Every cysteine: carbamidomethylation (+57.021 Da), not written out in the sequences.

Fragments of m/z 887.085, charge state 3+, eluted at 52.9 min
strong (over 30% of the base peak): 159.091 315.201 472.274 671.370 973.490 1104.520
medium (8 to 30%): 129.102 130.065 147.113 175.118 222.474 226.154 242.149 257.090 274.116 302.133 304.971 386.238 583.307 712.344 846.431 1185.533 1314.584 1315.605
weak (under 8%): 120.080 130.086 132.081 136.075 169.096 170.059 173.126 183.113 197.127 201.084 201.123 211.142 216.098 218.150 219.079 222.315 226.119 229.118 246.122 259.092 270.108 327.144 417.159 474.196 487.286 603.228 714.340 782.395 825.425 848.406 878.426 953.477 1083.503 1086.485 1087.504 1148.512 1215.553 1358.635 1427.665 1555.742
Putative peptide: WSAEEPKEEVELQMSSQPSTAPAK [0.99]
Modifications: none; Formula: C114H179N29O42S; Bond coverage: 14 of 23; Taxon: Mus musculus; Precursor neutral mass: 2658.233 Da; Residues whose order the peaks leave open: W1-S2, A3-E4, E5-E9, S15-Q17, P18-S19
Ion assignments: 147.113 [y(1)]; 218.150 [y(2)]; 315.201 [y(3)]; 386.238 [y(4)]; 487.286 [y(5)]; 671.370 [y(7)]; 973.490 [y(10)]; 1104.520 [y(11)]; 274.116 [b(2)]; 474.196 [b(4)]; 1086.485 [b(9)]; 1185.533 [b(10)]; 1314.584 [b(11)]; 1427.665 [b(12)]; 714.340 [b(12) 2+]; 1555.742 [b(13)]; 129.102 [y(1)-H2O]; 130.086 [y(1)-NH3]; 201.123 [y(2)-NH3]; 782.395 [y(8)-NH3]; 1087.504 [y(11)-NH3]; 1215.553 [y(12)-NH3]; 327.144 [b(3)-H2O]; 246.122 [a(2)]; 169.096 [int AP]; 201.084 [int AE]; 216.098 [int SQ]; 219.079 [int MS]; 226.119 [int QP]; 226.154 [int PK]; 229.118 [int EV]; 242.149 [int LQ]; 259.092 [int EE]; 417.159 [int SAEE]; 583.307 [int PKEEV]; 712.344 [int PKEEVE]; 159.091 [imm(W)]

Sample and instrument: The specimen is from Mus musculus. Experimental condition: material: male germ cells; fraction: fraction 1. Protein digestion was performed with trypsin. Setup: Q Exactive HF, HCD.